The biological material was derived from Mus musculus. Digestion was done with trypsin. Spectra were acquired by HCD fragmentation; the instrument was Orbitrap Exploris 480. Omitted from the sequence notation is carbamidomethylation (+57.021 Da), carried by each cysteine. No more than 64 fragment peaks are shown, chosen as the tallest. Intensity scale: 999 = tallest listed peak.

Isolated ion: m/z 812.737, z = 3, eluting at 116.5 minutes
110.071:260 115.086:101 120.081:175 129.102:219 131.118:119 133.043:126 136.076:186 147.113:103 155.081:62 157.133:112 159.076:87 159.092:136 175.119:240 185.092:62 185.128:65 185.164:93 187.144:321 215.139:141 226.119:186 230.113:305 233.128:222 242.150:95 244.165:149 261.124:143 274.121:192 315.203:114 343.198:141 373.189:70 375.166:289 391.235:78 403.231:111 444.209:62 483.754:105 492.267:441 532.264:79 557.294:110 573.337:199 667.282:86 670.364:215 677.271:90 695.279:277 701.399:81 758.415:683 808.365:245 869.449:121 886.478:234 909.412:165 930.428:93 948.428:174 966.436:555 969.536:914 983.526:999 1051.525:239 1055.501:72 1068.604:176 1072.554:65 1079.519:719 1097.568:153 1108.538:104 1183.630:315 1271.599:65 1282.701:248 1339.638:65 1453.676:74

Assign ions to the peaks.
110.071 → imm H
136.076 → imm Y
175.119 → y1
187.144 → int LT-CO
215.139 → int LT
226.119 → int PQ
233.128 → int PY-CO
261.124 → int PY
375.166 → int PYN
403.231 → y3
483.754 → y9-NH3(2+)
492.267 → y9(2+)
573.337 → y5
667.282 → a6
677.271 → b6-H2O
695.279 → b6
701.399 → y6
758.415 → y7
808.365 → b7
869.449 → y8-NH3
886.478 → y8
909.412 → b8
948.428 → b9-H2O
966.436 → b9
983.526 → y9
1051.525 → a10
1079.519 → b10
1097.568 → y10
1339.638 → b12
1453.676 → b13

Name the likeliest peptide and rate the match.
{"(-17.03)-QMDVTHLTGLPYNPQGQGIVER": 0.99}
Probably mixed in: TGAIVDVPVGEELLGR/2 at m/z 812.95, with b2 159.076, b3 230.113, b4 343.198, b6 557.294, y9 969.536, y10 1068.604, y11 1183.630, y12 1282.701